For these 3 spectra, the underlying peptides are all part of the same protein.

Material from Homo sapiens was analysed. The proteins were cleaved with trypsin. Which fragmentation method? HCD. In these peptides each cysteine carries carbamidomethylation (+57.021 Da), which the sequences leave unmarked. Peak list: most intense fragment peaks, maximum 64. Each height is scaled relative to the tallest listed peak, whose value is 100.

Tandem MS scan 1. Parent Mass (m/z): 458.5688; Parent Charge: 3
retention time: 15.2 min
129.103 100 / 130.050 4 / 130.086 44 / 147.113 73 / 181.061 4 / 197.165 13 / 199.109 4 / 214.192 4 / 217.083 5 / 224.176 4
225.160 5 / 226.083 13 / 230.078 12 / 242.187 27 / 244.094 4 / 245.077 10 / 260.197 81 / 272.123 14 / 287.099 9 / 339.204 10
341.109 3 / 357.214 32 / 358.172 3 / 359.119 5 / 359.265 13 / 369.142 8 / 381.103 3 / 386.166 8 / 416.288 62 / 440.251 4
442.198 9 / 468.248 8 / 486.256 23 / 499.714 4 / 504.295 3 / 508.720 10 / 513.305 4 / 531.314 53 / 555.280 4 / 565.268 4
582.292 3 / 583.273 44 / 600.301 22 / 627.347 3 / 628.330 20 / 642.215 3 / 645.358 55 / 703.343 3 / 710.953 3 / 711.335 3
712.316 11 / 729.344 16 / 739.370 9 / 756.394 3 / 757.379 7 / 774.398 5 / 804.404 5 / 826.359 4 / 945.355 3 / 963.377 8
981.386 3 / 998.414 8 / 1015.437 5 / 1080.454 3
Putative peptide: KIDENENN[Deamidated]GVLK
Reliability: 0.99
Marked peaks: y1-H2O at 129.103, y2 at 260.197, y1 at 147.113, y4 at 416.288, y6 at 645.358, y5 at 531.314, y1-NH3 at 130.086, b5-NH3 at 583.273, b3 at 357.214, b2 at 242.187, b4 at 486.256, b5 at 600.301, y6-NH3 at 628.330, b6 at 729.344, int. N[Deamidated]GV at 272.123, int. EN-H2O at 226.083, y3 at 359.265, int. NN[Deamidated] at 230.078, b6-NH3 at 712.316, int. DE at 245.077, b3-H2O at 339.204, int. NN[Deamidated]G at 287.099, int. NN[Deamidated]GV at 386.166, b9-NH3 at 998.414, b4-H2O at 468.248, y7-NH3 at 757.379, int. DEN at 359.119, y7 at 774.398, int. DE-CO at 217.083, b2-NH3 at 225.160, b9 at 1015.437, b2-H2O at 224.176, int. EN at 244.094, b7-NH3 at 826.359, a2 at 214.192, b6-H2O at 711.335, int. DEN-H2O at 341.109, b5-H2O at 582.292, y7-H2O at 756.394

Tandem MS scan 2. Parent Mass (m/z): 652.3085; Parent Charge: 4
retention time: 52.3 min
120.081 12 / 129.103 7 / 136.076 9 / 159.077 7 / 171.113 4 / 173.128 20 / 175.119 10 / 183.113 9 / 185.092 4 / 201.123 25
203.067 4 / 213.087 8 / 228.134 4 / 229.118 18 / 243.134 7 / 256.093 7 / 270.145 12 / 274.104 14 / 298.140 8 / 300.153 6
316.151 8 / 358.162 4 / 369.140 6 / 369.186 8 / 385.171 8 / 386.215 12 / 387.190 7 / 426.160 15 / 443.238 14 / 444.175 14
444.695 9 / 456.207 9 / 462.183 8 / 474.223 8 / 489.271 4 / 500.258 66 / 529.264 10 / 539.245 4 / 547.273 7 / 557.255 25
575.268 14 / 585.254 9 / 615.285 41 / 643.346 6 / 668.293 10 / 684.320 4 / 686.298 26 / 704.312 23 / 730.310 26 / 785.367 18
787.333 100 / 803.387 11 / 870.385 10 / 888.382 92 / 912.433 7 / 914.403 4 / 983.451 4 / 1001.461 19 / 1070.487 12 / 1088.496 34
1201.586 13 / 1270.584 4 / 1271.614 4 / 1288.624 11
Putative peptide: ETSSGIEVEASDLSLSLTGDDGGPNR
Reliability: 0.99
Marked peaks: y8 at 787.333, y9 at 888.382, y5 at 500.258, y6 at 615.285, y11 at 1088.496, y7 at 730.310, b7-H2O at 686.298, b6-H2O at 557.255, int. LS at 201.123, b7 at 704.312, int. LS-CO at 173.128, y10 at 1001.461, b8-H2O at 785.367, int. EV at 229.118, int. ASD at 274.104, b6 at 575.268, b5-H2O at 444.175, y4 at 443.238, y12 at 1201.586, y11-H2O at 1070.487, y3 at 386.215, y13 at 1288.624, b8 at 803.387, y1 at 175.119, y9(2+) at 444.695, int. LS-H2O at 183.113, y8-H2O(2+) at 385.171, int. SDL-H2O at 298.140, int. SDL at 316.151, b2-H2O at 213.087, y3-NH3 at 369.186, b5 at 462.183, int. SGIE at 387.190, a6 at 547.273, int. AS at 159.077, int. IE at 243.134, int. ASD-H2O at 256.093, int. GIE at 300.153, y10-H2O at 983.451, int. SD at 203.067, int. EVE at 358.162, b9-H2O at 914.403, int. GI at 171.113

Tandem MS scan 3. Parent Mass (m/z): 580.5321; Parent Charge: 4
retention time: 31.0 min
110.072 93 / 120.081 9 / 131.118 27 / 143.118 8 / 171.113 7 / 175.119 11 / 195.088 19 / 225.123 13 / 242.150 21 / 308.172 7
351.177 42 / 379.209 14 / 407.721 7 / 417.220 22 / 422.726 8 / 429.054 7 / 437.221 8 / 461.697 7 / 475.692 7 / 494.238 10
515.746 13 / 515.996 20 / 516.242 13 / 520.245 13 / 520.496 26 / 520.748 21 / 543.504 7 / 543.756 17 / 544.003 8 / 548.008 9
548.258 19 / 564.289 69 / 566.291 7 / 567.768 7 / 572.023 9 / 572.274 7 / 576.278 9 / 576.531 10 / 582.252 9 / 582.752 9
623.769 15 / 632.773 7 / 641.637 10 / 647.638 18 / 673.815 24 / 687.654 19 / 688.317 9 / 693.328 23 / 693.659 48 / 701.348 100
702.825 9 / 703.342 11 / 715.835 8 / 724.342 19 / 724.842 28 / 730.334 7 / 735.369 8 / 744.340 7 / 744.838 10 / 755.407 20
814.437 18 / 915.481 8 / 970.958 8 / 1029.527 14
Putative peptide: LQHGLEGHTGCVN[Deamidated]TLHFNQR
Reliability: 0.99
Marked peaks: y5 at 701.348, Imm-H at 110.072, y4 at 564.289, y18(3+) iso1 at 693.659, y5(2+) at 351.177, y12(2+) iso1 at 724.842, y18(4+) iso1 at 520.496, y11(2+) at 673.815, y18(3+) at 693.328, y3 at 417.220, b2 at 242.150, y18(4+) iso2 at 520.748, int. HG at 195.088, y12(2+) at 724.342, y6 at 814.437, y17(3+) at 647.638, b3 at 379.209, y18(4+) at 520.245, b2-NH3 at 225.123, y1 at 175.119, b14-NH3(2+) at 744.838, parent-NH3(4+) iso1 at 576.531, parent-NH3(4+) at 576.278, b13(2+) at 702.825, Imm-F at 120.081, y12-NH3(2+) at 715.835, y7 at 915.481, y17(2+) at 970.958, int. GL-CO at 143.118, int. GL at 171.113, y6(2+) at 407.721, int. HGL at 308.172, b14-H2O(2+) at 744.340

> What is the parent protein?
DDB1- and CUL4-associated factor 8 (DCAF8, Q5TAQ9).

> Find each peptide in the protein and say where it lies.
ETSSGIEVEASDLSLSLTGDDGGPNR (34-59), LQHGLEGHTGCVNTLHFNQR (185-204), KIDENENNGVLK (363-374).

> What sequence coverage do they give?
58 of 597 residues (10%).